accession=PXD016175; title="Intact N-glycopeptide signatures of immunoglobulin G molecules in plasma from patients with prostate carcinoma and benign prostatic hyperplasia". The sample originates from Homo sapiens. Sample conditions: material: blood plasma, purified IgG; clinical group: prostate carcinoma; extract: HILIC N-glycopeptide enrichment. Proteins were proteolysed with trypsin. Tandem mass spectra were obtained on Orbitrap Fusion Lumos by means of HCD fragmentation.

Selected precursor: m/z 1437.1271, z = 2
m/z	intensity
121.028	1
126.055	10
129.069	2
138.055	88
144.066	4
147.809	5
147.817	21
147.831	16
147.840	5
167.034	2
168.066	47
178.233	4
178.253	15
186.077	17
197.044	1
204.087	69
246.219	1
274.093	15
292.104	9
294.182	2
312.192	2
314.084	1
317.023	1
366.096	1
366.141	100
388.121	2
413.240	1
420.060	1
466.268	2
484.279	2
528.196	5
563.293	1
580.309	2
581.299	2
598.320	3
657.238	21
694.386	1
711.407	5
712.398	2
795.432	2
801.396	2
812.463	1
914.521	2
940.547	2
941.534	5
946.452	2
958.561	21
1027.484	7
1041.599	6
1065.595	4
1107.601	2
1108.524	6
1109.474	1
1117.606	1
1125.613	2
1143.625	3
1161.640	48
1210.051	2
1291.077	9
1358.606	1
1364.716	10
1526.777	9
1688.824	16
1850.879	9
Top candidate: TPLTAN[Glycan:HexNAc4Hex5NeuAc1]ITK picked at isotope +1
How sure: very likely, 90%
Elemental formula: C115H194N16O67
Theoretical neutral mass: 2871.2265 Da
Explained intensity: 77%
Bonds covered: 6 of 8
Measured neutral mass: 2872.240 Da (M+1 peak)
Interpreted peaks: 138.06 HexNAc fragment oxonium, 144.07 HexNAc fragment oxonium, 168.07 HexNAc-2H2O oxonium, 186.08 HexNAc-H2O oxonium, 204.09 HexNAc oxonium, 274.09 NeuAc-H2O oxonium, 292.10 NeuAc oxonium, 294.18 b3-H2O, 312.19 b3, 366.14 HexHexNAc oxonium, 413.24 b4, 466.27 b5-H2O, 484.28 b5, 528.20 Hex2HexNAc oxonium, 580.31 b6-H2O, 581.30 b6-NH3, 598.32 b6, 657.24 HexHexNAcNeuAc oxonium, 694.39 b7-NH3, 711.41 b7, 795.43 b8-NH3, 812.46 b8, 958.56 Y0, 1161.64 Y1, 1364.72 Y2, 1526.78 Y3, 1688.82 Y4, 1850.88 Y5